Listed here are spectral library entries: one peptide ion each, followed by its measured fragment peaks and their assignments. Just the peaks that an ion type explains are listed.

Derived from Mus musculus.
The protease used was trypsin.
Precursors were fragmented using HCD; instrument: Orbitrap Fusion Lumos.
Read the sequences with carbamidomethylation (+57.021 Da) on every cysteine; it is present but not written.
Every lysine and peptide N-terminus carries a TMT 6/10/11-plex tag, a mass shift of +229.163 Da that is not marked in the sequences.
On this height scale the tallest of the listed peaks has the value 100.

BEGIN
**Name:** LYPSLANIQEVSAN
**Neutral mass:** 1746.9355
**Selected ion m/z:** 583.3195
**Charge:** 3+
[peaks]
(133.061,43) "y1"
(136.076,4) "immonium Y"
(159.076,8) "int SA"
(183.112,7) "int SL-H2O"
(185.128,4) "int LA"
(186.087,11) "y2-H2O"
(187.071,9) "y2-NH3"
(200.139,9) "int NI-CO"
(201.123,5) "int SL"
(204.098,14) "y2"
(228.133,7) "int NI"
(229.117,4) "int EV"
(230.113,4) "int QE-CO"
(230.170,30) "cleaved tag"
(240.097,9) "int QE-H2O"
(242.150,9) "int IQ"
(258.108,24) "int QE"
(291.130,6) "y3"
(299.171,7) "int LAN"
(315.259,12) "a1"
(339.166,7) "int QEV-H2O"
(343.254,40) "b1"
(356.193,8) "int NIQ"
(357.177,6) "int QEV"
(371.192,7) "int IQE"
(478.322,8) "a2"
(506.317,100) "b2"
(662.408,10) "a4"
(672.391,64) "b4-H2O"
(690.402,70) "b4"
(775.490,17) "a5"
(785.475,10) "b5-H2O"
(803.486,70) "b5"
(846.529,6) "a6"
(874.522,51) "b6"
(960.570,6) "a7"
(988.565,78) "b7"
(1101.652,9) "b8"
(1102.649,9) "b8 M+1"
END
Confidence in the match: confident, 99%

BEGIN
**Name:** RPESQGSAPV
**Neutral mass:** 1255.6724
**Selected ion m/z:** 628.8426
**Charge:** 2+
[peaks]
(215.139,100) "y2"
(230.170,8) "cleaved tag"
(386.271,9) "b1"
(442.742,10) "b6^2"
(477.253,10) "b7-H2O^2"
(486.258,42) "b7^2"
(512.771,5) "b8-H2O^2"
(521.778,17) "b8^2"
(595.339,4) "b3-NH3"
(612.366,4) "b3"
(619.836,3) "precursor-H2O^2"
(682.371,5) "b4-NH3"
(810.432,2) "b5-NH3"
(827.455,4) "b5"
(884.477,4) "b6"
(943.513,18) "a7"
(953.496,6) "b7-H2O"
(954.484,8) "b7-NH3"
(971.509,22) "b7"
(1014.551,97) "a8"
(1025.517,3) "b8-NH3"
(1042.546,29) "b8"
END
Confidence in the match: confident, 99%

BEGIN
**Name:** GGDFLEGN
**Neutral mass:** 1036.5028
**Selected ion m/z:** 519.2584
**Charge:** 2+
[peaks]
(102.055,1) "immonium E"
(120.081,4) "immonium F"
(133.061,13) "y1"
(169.061,2) "int EG-H2O"
(173.056,28) "y2-NH3"
(187.071,1) "int EG"
(190.082,12) "y2"
(215.139,2) "int LE-CO"
(225.123,1) "int LE-H2O"
(230.170,22) "cleaved tag"
(243.133,2) "int LE"
(287.191,3) "b1"
(301.114,2) "y3-H2O"
(316.218,1) "a2"
(344.213,4) "b2"
(459.239,100) "b3"
(578.313,14) "a4"
(606.308,70) "b4"
(691.397,19) "a5"
(719.391,25) "b5"
(820.439,8) "a6"
(848.434,11) "b6"
(905.458,2) "b7"
END
Confidence in the match: confident, 99%